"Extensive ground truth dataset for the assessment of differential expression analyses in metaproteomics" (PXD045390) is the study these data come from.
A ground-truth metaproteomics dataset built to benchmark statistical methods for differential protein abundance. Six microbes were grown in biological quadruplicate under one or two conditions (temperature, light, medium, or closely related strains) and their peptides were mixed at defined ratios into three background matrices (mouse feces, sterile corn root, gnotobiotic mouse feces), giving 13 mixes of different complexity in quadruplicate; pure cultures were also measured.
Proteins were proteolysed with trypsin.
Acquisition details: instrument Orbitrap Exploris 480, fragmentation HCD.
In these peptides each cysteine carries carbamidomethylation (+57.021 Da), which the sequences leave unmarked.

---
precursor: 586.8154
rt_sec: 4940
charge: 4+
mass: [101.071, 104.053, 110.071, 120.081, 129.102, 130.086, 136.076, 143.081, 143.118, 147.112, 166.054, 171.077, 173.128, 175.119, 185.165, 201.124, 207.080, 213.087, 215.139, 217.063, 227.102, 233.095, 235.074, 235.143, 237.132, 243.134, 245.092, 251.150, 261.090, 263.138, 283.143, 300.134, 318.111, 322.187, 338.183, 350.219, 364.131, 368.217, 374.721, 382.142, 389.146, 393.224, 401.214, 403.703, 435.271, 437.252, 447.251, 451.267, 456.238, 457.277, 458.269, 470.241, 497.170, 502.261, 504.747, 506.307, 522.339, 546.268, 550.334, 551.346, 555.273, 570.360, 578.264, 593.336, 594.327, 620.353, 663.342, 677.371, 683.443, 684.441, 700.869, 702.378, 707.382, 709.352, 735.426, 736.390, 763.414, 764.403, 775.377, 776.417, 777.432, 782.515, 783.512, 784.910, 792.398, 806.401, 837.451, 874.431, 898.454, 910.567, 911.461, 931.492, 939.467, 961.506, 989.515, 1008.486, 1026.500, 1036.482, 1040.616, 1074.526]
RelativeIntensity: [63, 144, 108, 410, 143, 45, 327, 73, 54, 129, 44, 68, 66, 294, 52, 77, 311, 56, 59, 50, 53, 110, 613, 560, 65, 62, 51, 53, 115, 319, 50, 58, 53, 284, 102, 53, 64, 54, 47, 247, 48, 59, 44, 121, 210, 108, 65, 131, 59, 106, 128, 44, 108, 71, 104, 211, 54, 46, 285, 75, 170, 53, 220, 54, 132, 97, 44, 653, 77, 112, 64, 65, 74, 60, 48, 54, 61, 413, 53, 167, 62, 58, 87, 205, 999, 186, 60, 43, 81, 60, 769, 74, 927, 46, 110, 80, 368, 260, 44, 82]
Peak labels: 147.112 [y1]; 447.251 [y4]; 594.327 [y5]; 709.352 [y6]; 806.401 [y7]; 403.703 [y7++]; 700.869 [y13++]; 736.390 [y14++]; 784.910 [y15++]; 201.124 [b2]; 451.267 [b4]; 550.334 [b5]; 776.417 [b7]; 437.252 [b8++]; 129.102 [y1-H2O]; 130.086 [y1-NH3]; 173.128 [a2]; 522.339 [a5]; 101.071 [Q immonium]; 110.071 [H immonium]; 120.081 [F immonium]
What it could be: {"LSLHVPEPAVRPGGQPDFSNVK": "99%"}
Modified residues: none | Chemical formula: C105H166N30O31 | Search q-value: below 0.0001 | Observed mass: 2343.232 Da | Order taken from the database: L1-S2, L3-H4, P6-E7, V10-Q15, S19-V21
Probably co-isolated: MEGAVILPNVK (2+, m/z 585.83): 261.090 [b2]; 318.111 [b3]; 389.146 [b4]; 457.277 [y4]; 570.360 [y5]; 683.443 [y6]; 782.515 [y7]; 910.567 [y9]